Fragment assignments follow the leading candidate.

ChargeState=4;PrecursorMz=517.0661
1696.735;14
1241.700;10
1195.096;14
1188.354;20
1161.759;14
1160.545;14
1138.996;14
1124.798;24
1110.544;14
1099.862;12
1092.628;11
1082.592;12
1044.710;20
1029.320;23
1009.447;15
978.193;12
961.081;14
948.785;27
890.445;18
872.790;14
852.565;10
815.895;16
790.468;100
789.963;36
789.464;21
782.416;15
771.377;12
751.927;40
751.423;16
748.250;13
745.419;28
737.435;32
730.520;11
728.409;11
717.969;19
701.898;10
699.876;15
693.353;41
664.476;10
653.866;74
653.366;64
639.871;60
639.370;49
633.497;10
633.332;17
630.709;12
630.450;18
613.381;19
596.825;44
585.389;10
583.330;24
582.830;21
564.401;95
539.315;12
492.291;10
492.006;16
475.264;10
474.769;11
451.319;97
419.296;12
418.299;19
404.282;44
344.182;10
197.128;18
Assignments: 451.319 y1 +K[+304.2071], 564.401 y2 +L, 418.299 b1 +[+304.2071]-L, 693.353 b3 +C[+57.0215]D, 474.769 b5 2+ +VR, 596.825 b7 2+ +PF, 653.366 b8 2+ +L, 701.898 b9 2+ +P, 751.423 b10 2+ +V, 653.866 b8 2+ iso1
Candidates:
#1 [+304.2071]-LC[+57.0215]DVRPFLPVLK[+304.2071] (99%)
Modifications: a TMTpro tag on the N-terminus, carbamidomethylation on C2 and a TMTpro tag on K12 | Calculated monoisotopic mass: 2064.2415 Da | Mass error: -3.0 ppm | Bonds covered: 8 of 11 | Organism: Homo sapiens | Measured neutral mass: 2064.235 Da

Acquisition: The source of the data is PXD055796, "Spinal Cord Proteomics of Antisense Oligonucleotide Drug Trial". The sample derives from Homo sapiens. Recorded for this sample: run type: fraction series; material: spinal cord tissue; extract: high-pH reversed-phase peptide fraction; fraction: 49. Proteolysis was carried out with trypsin. The instrument was Orbitrap Astral, and the fragmentation method was HCD.